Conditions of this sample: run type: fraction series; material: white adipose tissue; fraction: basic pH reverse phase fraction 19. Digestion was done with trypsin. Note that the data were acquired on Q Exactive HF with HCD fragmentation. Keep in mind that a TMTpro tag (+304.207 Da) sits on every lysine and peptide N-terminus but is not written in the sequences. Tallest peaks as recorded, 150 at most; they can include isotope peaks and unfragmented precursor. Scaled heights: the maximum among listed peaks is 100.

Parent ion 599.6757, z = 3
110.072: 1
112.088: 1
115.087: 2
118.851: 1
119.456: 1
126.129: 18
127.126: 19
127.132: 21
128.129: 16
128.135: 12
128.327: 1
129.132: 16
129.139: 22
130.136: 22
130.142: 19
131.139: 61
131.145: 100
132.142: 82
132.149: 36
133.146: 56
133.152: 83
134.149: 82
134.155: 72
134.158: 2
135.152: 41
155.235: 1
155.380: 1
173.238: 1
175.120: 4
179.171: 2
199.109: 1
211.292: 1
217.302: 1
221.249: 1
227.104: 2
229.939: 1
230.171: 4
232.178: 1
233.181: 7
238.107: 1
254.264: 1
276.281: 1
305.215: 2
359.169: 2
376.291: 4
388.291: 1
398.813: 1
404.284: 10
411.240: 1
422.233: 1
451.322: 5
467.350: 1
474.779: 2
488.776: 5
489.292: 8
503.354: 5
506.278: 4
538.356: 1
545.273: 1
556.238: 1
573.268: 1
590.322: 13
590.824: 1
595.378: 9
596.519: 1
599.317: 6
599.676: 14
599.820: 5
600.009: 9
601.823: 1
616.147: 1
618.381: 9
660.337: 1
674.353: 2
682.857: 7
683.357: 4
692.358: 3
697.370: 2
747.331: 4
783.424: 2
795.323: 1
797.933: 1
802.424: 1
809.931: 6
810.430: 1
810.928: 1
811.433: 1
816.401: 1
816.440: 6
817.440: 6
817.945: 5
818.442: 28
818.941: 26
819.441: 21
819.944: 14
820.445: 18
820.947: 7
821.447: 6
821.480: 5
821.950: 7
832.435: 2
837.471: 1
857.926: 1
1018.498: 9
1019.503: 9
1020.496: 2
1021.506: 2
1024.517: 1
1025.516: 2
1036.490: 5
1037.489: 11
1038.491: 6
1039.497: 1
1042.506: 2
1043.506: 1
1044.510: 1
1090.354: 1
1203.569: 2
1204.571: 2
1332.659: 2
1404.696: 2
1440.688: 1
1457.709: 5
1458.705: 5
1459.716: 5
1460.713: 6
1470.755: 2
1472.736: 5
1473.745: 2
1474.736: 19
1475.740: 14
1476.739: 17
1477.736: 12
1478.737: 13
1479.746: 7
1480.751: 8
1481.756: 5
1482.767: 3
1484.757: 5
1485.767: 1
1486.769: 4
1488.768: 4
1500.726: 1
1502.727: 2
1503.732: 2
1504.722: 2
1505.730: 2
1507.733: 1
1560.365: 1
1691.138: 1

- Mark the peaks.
  imm R-NH3	112.09
tag reporter	126.13
tag reporter	127.13
tag reporter	127.13
tag reporter	128.13
tag reporter	128.14
tag reporter	129.13
tag reporter	129.14
tag reporter	130.14
tag reporter	130.14
tag reporter	131.14
tag reporter	131.15
tag reporter	132.14
tag reporter	132.15
tag reporter	133.15
tag reporter	133.15
tag reporter	134.15
tag reporter	134.16
tag reporter	134.16
tag reporter	135.15
whole tag	305.22
int. SDR	359.17
a_1	376.29
b_1	404.28
y_5^2+	411.24
y_1	451.32
b_6^2+	488.78
y_6^2+	489.29
b_2	503.35
y_2	538.36
y_8^2+	590.32
y_8^2+ M+1	590.82
y_3	595.38
precursor^3+	599.68
precursor^3+ M+1	600.01
b_8^2+	601.82
b_3	618.38
y_10^2+	697.37
y_5	821.48

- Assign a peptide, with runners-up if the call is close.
  VVDSDRPEGSK
Match confidence: near certain
Alternatives: nothing close

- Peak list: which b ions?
  b1, b2, b3, b6 and b8.

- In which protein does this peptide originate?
  Cadherin-13 (Cdh13, Q9WTR5), residues 162 to 172; the same sequence is also encoded elsewhere (other genes: 2).